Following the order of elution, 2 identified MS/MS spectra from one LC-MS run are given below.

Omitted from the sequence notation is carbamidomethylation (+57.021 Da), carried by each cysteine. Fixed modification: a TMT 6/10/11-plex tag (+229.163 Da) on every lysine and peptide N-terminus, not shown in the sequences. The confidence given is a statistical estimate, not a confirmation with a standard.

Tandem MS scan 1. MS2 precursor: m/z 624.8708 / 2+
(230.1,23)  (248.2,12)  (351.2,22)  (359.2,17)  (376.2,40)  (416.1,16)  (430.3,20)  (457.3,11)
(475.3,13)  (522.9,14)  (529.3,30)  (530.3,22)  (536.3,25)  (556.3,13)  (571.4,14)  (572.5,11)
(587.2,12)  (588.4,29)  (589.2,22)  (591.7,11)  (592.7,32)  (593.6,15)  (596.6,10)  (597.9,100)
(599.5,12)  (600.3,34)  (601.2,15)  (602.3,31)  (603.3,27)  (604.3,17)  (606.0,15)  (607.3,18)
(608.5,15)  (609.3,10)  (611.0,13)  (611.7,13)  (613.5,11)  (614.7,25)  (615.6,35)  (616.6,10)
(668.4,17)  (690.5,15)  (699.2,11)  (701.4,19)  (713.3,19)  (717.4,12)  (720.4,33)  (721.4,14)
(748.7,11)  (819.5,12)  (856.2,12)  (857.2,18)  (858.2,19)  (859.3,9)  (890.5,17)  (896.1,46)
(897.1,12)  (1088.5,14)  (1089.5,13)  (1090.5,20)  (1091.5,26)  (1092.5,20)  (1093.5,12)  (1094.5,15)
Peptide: EAVAICK
Conf.: good
Also possible: none in contention
Assigned peaks:
(230.1,23)[n/a]  (248.2,12)[n/a]  (351.2,22)[n/a]  (359.2,17)[b1]  (376.2,40)[y1]  (416.1,16)[n/a]  (430.3,20)[b2]  (457.3,11)[n/a]
(475.3,13)[n/a]  (522.9,14)[n/a]  (529.3,30)[b3]  (530.3,22)[n/a]  (536.3,25)[y2]  (556.3,13)[n/a]  (571.4,14)[n/a]  (572.5,11)[n/a]
(587.2,12)[n/a]  (588.4,29)[n/a]  (589.2,22)[n/a]  (591.7,11)[n/a]  (592.7,32)[n/a]  (593.6,15)[n/a]  (596.6,10)[n/a]  (597.9,100)[n/a]
(599.5,12)[n/a]  (600.3,34)[b4]  (601.2,15)[b4 M+1]  (602.3,31)[n/a]  (603.3,27)[n/a]  (604.3,17)[n/a]  (606.0,15)[n/a]  (607.3,18)[n/a]
(608.5,15)[n/a]  (609.3,10)[n/a]  (611.0,13)[n/a]  (611.7,13)[n/a]  (613.5,11)[n/a]  (614.7,25)[n/a]  (615.6,35)[p-H2O^2]  (616.6,10)[n/a]
(668.4,17)[n/a]  (690.5,15)[n/a]  (699.2,11)[n/a]  (701.4,19)[n/a]  (713.3,19)[b5]  (717.4,12)[n/a]  (720.4,33)[y4]  (721.4,14)[y4 M+1]
(748.7,11)[n/a]  (819.5,12)[y5]  (856.2,12)[n/a]  (857.2,18)[n/a]  (858.2,19)[n/a]  (859.3,9)[n/a]  (890.5,17)[y6]  (896.1,46)[n/a]
(897.1,12)[n/a]  (1088.5,14)[n/a]  (1089.5,13)[n/a]  (1090.5,20)[n/a]  (1091.5,26)[n/a]  (1092.5,20)[n/a]  (1093.5,12)[n/a]  (1094.5,15)[n/a]

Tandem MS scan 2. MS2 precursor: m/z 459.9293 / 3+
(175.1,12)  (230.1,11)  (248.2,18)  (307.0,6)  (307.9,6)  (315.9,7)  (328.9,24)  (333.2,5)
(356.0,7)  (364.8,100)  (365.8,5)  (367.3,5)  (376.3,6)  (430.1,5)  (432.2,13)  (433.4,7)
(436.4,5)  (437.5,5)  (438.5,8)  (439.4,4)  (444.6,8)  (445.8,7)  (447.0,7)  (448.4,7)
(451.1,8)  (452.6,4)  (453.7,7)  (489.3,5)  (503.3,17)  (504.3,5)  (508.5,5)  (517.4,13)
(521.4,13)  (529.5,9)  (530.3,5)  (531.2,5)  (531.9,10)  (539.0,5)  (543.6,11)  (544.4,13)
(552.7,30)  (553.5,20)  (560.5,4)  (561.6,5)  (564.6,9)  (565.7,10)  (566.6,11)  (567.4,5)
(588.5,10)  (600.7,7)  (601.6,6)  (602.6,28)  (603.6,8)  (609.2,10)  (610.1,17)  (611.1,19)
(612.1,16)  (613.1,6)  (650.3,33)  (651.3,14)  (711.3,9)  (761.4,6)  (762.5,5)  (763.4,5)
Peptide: RLNDFASAVR
Conf.: good
Also possible: none in contention
Assigned peaks:
(175.1,12)[y1]  (230.1,11)[n/a]  (248.2,18)[n/a]  (307.0,6)[n/a]  (307.9,6)[n/a]  (315.9,7)[n/a]  (328.9,24)[n/a]  (333.2,5)[n/a]
(356.0,7)[n/a]  (364.8,100)[b4^2]  (365.8,5)[n/a]  (367.3,5)[n/a]  (376.3,6)[n/a]  (430.1,5)[n/a]  (432.2,13)[y4]  (433.4,7)[n/a]
(436.4,5)[n/a]  (437.5,5)[n/a]  (438.5,8)[b5^2]  (439.4,4)[n/a]  (444.6,8)[n/a]  (445.8,7)[n/a]  (447.0,7)[n/a]  (448.4,7)[n/a]
(451.1,8)[n/a]  (452.6,4)[n/a]  (453.7,7)[n/a]  (489.3,5)[n/a]  (503.3,17)[y5]  (504.3,5)[y5 M+1]  (508.5,5)[n/a]  (517.4,13)[b7^2]
(521.4,13)[n/a]  (529.5,9)[n/a]  (530.3,5)[n/a]  (531.2,5)[n/a]  (531.9,10)[n/a]  (539.0,5)[n/a]  (543.6,11)[n/a]  (544.4,13)[n/a]
(552.7,30)[b8^2]  (553.5,20)[n/a]  (560.5,4)[n/a]  (561.6,5)[n/a]  (564.6,9)[n/a]  (565.7,10)[n/a]  (566.6,11)[n/a]  (567.4,5)[n/a]
(588.5,10)[n/a]  (600.7,7)[n/a]  (601.6,6)[n/a]  (602.6,28)[b9^2]  (603.6,8)[n/a]  (609.2,10)[n/a]  (610.1,17)[n/a]  (611.1,19)[n/a]
(612.1,16)[n/a]  (613.1,6)[n/a]  (650.3,33)[y6]  (651.3,14)[y6 M+1]  (711.3,9)[b4-NH3]  (761.4,6)[n/a]  (762.5,5)[n/a]  (763.4,5)[n/a]

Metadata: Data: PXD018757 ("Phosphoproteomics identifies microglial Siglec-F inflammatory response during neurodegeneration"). Biological source: Mus musculus. Cleaved with trypsin. How were the ions fragmented? By CID. Fragments were measured at unit resolution, so match them within 0.5 m/z.